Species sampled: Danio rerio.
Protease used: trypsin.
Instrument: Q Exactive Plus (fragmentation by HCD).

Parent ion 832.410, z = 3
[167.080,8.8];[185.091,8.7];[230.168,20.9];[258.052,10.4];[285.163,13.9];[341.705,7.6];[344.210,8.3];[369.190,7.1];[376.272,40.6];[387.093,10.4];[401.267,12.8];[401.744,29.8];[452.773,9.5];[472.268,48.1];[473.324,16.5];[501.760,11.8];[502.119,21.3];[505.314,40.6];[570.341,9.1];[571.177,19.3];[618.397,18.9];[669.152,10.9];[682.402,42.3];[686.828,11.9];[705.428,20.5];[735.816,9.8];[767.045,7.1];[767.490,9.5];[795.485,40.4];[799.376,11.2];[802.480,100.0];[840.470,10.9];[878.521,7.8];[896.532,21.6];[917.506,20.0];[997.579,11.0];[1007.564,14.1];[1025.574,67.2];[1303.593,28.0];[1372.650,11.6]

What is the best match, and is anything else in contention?
(tmt)-NQPLITEPS(ph)C(cam)EDPSLEK(tmt)
Reliability: 0.99
Alternative assignments: none close

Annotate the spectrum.
167.080 = int. PS-H2O, 185.091 = int. PS, 230.168 = intact tag, 344.210 = b1, 376.272 = y1, 401.744 = y5++, 472.268 = b2, 505.314 = y2, 618.397 = y3, 669.152 = int. PS(ph)C(cam)ED, 682.402 = b4, 686.828 = y10-H3PO4++, 705.428 = y4, 735.816 = y10++, 767.490 = a5, 795.485 = b5, 802.480 = y5, 878.521 = b6-H2O, 896.532 = b6, 917.506 = y6, 997.579 = a7, 1007.564 = b7-H2O, 1025.574 = b7, 1372.650 = y10-H3PO4

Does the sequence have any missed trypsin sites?
Zero.

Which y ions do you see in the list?
y1, y2, y3, y4, y5, y6 and y10.

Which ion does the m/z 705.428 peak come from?
Identity of m/z 705.428: y4 - the last 4 residues (SLEK), charge 1+.

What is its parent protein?
Drebrin (dbn1, A0A8M3ALR8), residues 255 to 271.